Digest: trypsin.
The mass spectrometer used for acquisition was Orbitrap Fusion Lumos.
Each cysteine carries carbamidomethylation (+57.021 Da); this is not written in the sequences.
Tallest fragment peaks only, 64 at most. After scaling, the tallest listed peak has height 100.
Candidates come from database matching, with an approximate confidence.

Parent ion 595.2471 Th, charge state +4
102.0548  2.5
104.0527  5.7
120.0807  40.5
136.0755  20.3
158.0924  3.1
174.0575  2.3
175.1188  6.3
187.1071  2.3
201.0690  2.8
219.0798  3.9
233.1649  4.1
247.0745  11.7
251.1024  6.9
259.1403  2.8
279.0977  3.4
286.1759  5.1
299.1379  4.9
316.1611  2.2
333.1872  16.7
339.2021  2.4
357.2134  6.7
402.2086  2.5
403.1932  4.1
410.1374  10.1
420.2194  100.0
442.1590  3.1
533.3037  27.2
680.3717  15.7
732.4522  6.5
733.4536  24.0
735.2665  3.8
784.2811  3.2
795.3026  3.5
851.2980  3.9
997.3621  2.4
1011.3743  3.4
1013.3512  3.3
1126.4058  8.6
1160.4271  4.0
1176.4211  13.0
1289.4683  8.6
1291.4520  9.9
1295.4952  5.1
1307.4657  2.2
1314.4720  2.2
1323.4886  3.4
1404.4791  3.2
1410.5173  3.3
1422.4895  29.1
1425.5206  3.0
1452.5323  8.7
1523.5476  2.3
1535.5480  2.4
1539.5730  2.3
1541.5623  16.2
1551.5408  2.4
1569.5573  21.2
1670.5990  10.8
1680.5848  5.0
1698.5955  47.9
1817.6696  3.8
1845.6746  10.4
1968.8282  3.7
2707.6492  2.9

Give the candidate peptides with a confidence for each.
MDYYDSEHHEDFEFISGTR, probability 0.99

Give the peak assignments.
102.0548 [imm. E], 104.0527 [imm. M], 120.0807 [imm. F], 136.0755 [imm. Y], 158.0924 [y1-NH3], 175.1188 [y1], 219.0798 [a2], 247.0745 [b2], 251.1024 [internal DY-CO], 259.1403 [y2-NH3], 279.0977 [internal DY], 316.1611 [y3-NH3], 333.1872 [y3], 402.2086 [y4-H2O], 403.1932 [y4-NH3], 410.1374 [b3], 420.2194 [y4], 442.1590 [internal DYY], 533.3037 [y5], 680.3717 [y6], 1307.4657 [b10], 1404.4791 [b11-H2O], 1422.4895 [b11], 1541.5623 [a12], 1551.5408 [b12-H2O], 1569.5573 [b12], 1670.5990 [a13], 1680.5848 [b13-H2O], 1698.5955 [b13], 1817.6696 [a14], 1845.6746 [b14], 1968.8282 [y16]

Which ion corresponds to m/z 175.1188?
Identity of m/z 175.1188: y1 - the last residue (R), charge 1+.

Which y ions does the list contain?
y1, y3, y4, y5, y6 and y16.

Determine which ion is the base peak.
The peak at m/z 420.2194 is y4: the last 4 residues (SGTR), charge 1+.